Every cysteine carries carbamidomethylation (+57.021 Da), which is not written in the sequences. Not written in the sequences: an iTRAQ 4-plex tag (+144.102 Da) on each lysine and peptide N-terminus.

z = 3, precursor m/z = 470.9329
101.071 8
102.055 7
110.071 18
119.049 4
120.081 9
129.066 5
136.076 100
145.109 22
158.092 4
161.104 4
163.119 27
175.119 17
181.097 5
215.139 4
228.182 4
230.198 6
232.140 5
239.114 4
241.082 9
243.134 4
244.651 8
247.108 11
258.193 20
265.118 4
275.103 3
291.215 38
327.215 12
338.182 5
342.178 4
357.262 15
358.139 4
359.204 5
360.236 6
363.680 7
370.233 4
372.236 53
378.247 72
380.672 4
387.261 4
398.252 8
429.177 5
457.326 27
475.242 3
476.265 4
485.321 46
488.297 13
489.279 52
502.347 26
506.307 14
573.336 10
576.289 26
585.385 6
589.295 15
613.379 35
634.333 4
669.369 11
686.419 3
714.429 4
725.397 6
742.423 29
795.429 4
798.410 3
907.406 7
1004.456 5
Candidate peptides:
1. LNLQEYQSK (confidence 0.99)
Modified residues: only the fixed ones
Elemental formula: C57[13C]6H103N15[15N]2O19
Monoisotopic mass: 1409.7758 Da
Precursor error: +0.7 ppm
Intensity explained: 64%
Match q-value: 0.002
From protein: Succinate--CoA ligase [GDP-forming] subunit beta, mitochondrial (Suclg2, Q9Z2I8)
Protein's organism: Mus musculus
Precursor neutral mass: 1409.777 Da
Cleavage: one end was not made by the enzyme
Residues the ladder does not order: none
Marked peaks: 101.071 -> immonium Q, 102.055 -> immonium E, 136.076 -> immonium Y, 145.109 -> intact tag, 230.198 -> a1, 244.651 -> y3-H2O^2+, 258.193 -> b1, 291.215 -> y1, 360.236 -> y2-H2O, 372.236 -> b2, 378.247 -> y2, 457.326 -> a3, 485.321 -> b3, 488.297 -> y3-H2O, 489.279 -> y3-NH3, 506.307 -> y3, 585.385 -> a4, 613.379 -> b4, 669.369 -> y4, 714.429 -> a5, 725.397 -> b5-NH3, 742.423 -> b5, 798.410 -> y5

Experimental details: Species: Mus musculus. The sample: material: sperm; itraq mix: Cmtm4 knockout and wild type. Proteins were subjected to digestion with trypsin. MS used: Q Exactive.